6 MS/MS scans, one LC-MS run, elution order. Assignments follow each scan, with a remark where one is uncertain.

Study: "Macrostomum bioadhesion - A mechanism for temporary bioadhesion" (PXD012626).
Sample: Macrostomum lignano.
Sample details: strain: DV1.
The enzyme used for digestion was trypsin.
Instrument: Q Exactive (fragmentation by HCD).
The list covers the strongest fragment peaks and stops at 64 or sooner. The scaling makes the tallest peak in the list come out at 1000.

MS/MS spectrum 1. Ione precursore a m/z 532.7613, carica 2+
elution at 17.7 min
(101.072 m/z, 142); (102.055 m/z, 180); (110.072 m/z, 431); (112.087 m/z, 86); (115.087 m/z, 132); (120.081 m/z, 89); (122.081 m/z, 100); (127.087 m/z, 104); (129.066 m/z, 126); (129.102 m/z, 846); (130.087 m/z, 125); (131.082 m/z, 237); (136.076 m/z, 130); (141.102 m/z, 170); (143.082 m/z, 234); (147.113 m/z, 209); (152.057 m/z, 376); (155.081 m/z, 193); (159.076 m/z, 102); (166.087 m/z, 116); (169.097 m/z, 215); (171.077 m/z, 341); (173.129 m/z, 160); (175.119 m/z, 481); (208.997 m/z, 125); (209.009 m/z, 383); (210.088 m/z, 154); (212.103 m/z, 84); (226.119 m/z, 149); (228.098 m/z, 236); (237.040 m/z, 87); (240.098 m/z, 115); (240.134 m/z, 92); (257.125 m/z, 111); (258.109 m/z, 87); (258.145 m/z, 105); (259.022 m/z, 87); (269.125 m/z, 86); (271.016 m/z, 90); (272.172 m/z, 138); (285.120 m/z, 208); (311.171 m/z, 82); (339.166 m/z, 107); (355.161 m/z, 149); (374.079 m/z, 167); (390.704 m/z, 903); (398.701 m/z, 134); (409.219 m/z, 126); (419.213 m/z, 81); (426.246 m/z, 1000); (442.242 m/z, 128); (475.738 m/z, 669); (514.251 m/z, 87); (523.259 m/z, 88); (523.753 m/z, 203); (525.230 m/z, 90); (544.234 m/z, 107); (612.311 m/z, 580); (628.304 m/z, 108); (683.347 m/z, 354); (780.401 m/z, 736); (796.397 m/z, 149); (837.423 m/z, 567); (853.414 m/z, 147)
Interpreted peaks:
175.12 → y1
272.17 → y2
426.25 → y4
612.31 → y6
683.35 → y7
780.40 → y8
390.70 → y8++
837.42 → y9
419.21 → y9++
475.74 → y10++
228.10 → b3
285.12 → b4
409.22 → y4-NH3
210.09 → b3-H2O
257.13 → a4
523.75 → prec-H2O++
101.07 → AG-CO internal
127.09 → GP-CO internal
129.07 → AG internal
141.10 → PA-CO internal
143.08 → GP(+15.99)-CO internal
155.08 → GP internal
169.10 → PA internal
171.08 → GP(+15.99) internal
226.12 → GPA internal
240.10 → AGE-H2O internal
258.11 → AGE internal
339.17 → P(+15.99)GPA internal
355.16 → PAGE internal
525.23 → P(+15.99)GPAGE internal
102.06 → E immonium
112.09 → R-NH3 immonium
Ranked matches:
* GGP(+15.99)GPAGEPGPR, 75%

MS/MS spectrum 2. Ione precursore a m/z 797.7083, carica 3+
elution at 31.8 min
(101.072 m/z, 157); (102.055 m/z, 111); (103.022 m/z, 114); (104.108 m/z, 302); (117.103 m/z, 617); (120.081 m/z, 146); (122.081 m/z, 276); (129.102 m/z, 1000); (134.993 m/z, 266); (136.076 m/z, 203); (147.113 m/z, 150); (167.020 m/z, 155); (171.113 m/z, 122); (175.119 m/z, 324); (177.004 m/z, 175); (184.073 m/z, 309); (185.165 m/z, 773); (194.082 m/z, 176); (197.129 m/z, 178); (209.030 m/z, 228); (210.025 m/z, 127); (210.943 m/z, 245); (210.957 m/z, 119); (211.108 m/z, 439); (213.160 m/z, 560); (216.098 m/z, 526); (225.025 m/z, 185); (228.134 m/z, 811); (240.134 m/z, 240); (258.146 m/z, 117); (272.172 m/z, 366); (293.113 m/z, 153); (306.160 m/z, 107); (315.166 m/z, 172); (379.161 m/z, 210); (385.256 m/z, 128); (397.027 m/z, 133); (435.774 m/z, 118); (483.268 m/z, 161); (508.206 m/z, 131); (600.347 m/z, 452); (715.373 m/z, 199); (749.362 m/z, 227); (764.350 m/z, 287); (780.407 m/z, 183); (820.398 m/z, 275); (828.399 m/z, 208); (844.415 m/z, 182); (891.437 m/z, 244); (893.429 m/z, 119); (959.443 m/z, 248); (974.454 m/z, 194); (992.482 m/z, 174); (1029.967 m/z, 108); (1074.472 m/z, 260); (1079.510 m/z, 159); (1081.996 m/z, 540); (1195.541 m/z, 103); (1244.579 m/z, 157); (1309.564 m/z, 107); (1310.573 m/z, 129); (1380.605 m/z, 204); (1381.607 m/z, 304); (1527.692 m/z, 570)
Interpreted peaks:
175.12 → y1
272.17 → y2
385.26 → y3
600.35 → y5
715.37 → y6
844.42 → y7
959.44 → y8
1074.47 → y9
1244.58 → y11
1527.69 → y14
764.35 → y14++
828.40 → y15++
974.45 → y17++
1082.00 → y19++
228.13 → b2
315.17 → b3
1029.97 → y18-NH3++
211.11 → b2-NH3
379.16 → SQY internal
508.21 → SQYE internal
101.07 → Q immonium
102.06 → E immonium
136.08 → Y immonium
Ranked matches:
* VQSQYEKPGEGLDDEDSQLPR selected as M+1, 99%

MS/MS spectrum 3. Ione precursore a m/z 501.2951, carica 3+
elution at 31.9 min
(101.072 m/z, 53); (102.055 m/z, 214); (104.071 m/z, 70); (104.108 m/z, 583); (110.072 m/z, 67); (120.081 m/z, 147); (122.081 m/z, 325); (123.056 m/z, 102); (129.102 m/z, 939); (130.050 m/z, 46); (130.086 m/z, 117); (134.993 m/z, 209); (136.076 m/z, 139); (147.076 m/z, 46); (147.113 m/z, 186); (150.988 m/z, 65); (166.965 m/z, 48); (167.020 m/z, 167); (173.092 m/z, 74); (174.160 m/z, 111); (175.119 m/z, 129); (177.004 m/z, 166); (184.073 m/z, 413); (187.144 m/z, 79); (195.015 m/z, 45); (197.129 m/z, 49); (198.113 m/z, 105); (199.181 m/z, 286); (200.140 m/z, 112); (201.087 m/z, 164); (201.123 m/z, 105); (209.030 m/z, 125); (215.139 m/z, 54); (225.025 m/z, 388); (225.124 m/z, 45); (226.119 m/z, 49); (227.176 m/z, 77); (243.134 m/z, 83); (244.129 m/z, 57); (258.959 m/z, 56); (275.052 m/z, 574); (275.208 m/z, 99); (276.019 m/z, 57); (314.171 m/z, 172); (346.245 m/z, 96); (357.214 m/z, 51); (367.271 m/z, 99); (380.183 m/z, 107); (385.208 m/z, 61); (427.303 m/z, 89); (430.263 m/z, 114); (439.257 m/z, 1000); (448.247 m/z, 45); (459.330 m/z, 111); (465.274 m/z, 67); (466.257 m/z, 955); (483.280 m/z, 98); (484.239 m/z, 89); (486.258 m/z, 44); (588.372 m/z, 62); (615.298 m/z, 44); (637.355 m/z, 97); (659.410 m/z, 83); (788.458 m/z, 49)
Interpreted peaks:
147.11 → y1
275.21 → y2
346.25 → y3
459.33 → y4
588.37 → y5
659.41 → y6
788.46 → y7
637.36 → y11++
227.18 → b2
129.10 → y1-H2O
130.09 → y1-NH3
448.25 → b8-NH3++
199.18 → a2
102.06 → E immonium
Ranked matches:
* LIKDLEEAELAKK selected as M+2, 90%

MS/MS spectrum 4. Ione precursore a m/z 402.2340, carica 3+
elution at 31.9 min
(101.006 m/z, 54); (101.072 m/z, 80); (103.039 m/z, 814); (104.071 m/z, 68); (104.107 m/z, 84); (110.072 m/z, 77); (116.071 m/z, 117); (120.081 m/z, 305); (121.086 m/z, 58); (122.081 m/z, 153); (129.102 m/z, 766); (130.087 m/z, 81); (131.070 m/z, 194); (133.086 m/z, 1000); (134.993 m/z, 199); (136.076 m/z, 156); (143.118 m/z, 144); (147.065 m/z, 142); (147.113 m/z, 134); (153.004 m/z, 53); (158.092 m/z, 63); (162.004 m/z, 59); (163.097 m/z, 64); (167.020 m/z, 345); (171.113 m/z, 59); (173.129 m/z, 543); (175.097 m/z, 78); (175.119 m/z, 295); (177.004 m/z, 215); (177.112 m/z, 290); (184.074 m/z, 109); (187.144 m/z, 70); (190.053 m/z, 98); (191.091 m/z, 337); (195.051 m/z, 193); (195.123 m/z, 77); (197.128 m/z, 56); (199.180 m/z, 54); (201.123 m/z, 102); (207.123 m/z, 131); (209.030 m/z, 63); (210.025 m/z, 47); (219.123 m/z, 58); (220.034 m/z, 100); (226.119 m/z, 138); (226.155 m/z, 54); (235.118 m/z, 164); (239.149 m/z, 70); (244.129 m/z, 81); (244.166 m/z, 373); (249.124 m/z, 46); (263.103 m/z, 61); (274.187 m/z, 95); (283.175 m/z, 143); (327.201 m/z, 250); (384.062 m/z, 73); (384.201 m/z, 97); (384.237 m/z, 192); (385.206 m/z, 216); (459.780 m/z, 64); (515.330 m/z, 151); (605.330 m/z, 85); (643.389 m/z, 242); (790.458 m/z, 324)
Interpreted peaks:
175.12 → y1
274.19 → y2
515.33 → y4
643.39 → y5
790.46 → y6
459.78 → y7++
171.11 → b2
158.09 → y1-NH3
384.24 → y3-H2O
143.12 → a2
101.07 → Q immonium
120.08 → F immonium
121.09 → F immonium isotope
Ranked matches:
* VADKFQLQVR selected as M+1, 98%

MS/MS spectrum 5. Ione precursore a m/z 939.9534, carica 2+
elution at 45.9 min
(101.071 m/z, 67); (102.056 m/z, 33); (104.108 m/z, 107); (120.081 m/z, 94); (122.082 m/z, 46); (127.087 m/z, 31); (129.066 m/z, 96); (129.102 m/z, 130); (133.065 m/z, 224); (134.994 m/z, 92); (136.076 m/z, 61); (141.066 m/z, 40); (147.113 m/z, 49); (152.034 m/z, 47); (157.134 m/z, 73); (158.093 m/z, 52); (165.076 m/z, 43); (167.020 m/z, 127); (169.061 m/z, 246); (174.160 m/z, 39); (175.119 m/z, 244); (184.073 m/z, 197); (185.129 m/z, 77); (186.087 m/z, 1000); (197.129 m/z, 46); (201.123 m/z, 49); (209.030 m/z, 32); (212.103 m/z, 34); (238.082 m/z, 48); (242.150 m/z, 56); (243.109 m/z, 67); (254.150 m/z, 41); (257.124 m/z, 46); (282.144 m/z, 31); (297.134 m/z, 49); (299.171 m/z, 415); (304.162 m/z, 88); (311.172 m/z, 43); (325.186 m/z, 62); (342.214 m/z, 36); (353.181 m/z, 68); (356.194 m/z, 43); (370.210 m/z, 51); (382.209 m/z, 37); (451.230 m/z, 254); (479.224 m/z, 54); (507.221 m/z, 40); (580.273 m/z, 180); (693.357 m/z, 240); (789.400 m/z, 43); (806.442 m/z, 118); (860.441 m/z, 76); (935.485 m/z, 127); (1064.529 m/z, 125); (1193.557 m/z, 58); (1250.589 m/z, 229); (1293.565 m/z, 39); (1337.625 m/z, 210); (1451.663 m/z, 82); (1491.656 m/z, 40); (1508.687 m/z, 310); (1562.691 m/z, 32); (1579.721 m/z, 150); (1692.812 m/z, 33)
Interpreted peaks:
175.12 → y1
304.16 → y2
451.23 → y3
580.27 → y4
693.36 → y5
806.44 → y6
935.49 → y7
1064.53 → y8
1250.59 → y10
1337.63 → y11
1451.66 → y12
1508.69 → y13
1579.72 → y14
1692.81 → y15
186.09 → b2
299.17 → b3
370.21 → b4
1491.66 → y13-NH3
1562.69 → y14-NH3
169.06 → b2-NH3
282.14 → b3-NH3
353.18 → b4-NH3
158.09 → a2
342.21 → a4
129.07 → AG internal
157.13 → LA-CO internal
185.13 → LA internal
242.15 → QL internal
243.11 → AGN internal
356.19 → LAGN internal
101.07 → Q immonium
102.06 → E immonium
120.08 → F immonium
Ranked matches:
* GQLAGNSGEEEILEFER selected as M+1, 99%

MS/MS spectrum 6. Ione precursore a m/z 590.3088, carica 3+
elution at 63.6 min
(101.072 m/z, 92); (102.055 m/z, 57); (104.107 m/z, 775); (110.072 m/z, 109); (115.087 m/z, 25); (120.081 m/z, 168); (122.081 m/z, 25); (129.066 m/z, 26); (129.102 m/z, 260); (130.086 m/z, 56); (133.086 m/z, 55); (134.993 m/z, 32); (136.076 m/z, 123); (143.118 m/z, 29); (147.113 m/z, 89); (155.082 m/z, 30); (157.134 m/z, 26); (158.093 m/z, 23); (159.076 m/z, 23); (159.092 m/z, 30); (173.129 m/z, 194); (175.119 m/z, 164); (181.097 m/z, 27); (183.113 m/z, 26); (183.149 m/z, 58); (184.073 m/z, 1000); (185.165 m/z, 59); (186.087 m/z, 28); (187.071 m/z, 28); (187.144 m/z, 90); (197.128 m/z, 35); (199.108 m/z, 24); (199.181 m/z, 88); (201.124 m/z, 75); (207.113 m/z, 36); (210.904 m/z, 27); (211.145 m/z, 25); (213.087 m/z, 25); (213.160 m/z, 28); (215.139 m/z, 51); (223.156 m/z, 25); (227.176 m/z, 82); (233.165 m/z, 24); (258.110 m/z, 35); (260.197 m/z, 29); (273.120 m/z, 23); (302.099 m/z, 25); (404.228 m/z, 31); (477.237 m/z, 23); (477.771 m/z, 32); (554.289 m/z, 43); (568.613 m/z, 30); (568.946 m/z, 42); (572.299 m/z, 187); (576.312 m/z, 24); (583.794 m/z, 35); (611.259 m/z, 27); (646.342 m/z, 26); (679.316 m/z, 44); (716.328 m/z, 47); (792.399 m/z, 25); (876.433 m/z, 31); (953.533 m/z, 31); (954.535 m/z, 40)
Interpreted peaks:
147.11 → y1
260.20 → y2
646.34 → y6
876.43 → y8
679.32 → b7
792.40 → b8
129.10 → y1-H2O
130.09 → y1-NH3
101.07 → Q immonium
102.06 → E immonium
110.07 → H immonium
Ranked matches:
* VHDAAGQLVTEAEGELK selected as M+2, 75%